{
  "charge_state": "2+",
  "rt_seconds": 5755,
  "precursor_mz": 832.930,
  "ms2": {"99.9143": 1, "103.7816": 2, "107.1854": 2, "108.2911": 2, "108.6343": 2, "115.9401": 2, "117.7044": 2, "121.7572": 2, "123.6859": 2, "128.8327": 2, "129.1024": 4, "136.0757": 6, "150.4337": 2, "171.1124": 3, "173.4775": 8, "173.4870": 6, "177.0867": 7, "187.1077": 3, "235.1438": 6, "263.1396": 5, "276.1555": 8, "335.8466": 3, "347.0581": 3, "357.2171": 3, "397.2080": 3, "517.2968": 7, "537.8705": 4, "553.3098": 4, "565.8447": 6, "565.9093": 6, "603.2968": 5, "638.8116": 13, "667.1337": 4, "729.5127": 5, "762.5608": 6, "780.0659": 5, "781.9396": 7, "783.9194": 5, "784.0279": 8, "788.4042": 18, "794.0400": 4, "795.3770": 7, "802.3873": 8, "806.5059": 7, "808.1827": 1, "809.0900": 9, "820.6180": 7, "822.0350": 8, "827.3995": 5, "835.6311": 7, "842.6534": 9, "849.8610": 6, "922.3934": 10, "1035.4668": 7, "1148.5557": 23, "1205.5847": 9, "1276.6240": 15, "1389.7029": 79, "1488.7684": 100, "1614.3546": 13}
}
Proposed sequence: YVADSGSNQLLGAIVSA (confident)
Formula: C72H117N19O26; Theoretical neutral mass: 1663.8417 Da; Matched intensity: 55%; Cleavages seen: 8 of 16; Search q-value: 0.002; Observed mass: 1663.845 Da; Residues whose order the peaks leave open: Y1-V2, A3-Q9, S16-A17
Fragment matches: imm. Y = 136.08; internal VA = 171.11; y2 = 177.09; internal VS = 187.11; a2 = 235.14; b2 = 263.14; y3 = 276.16; y6 = 517.30; b9 = 922.39; b10 = 1035.47; b11 = 1148.56; b12 = 1205.58; b13 = 1276.62; b14 = 1389.70; b15 = 1488.77

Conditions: Origin (species): Homo sapiens. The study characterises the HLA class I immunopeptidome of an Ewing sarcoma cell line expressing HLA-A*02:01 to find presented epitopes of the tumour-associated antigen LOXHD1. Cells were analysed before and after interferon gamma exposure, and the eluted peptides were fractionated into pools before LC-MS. Recorded for this sample: run type: fraction series; strain: SK-N-MC expressing HLA-A*02:01; material: cells; health: Ewing sarcoma; treatment: untreated; extract: HLA class I peptides (bb7.2 immunoprecipitation); fraction: 9. Peptides analyzed as is, no protease digest. Spectra from Orbitrap Fusion.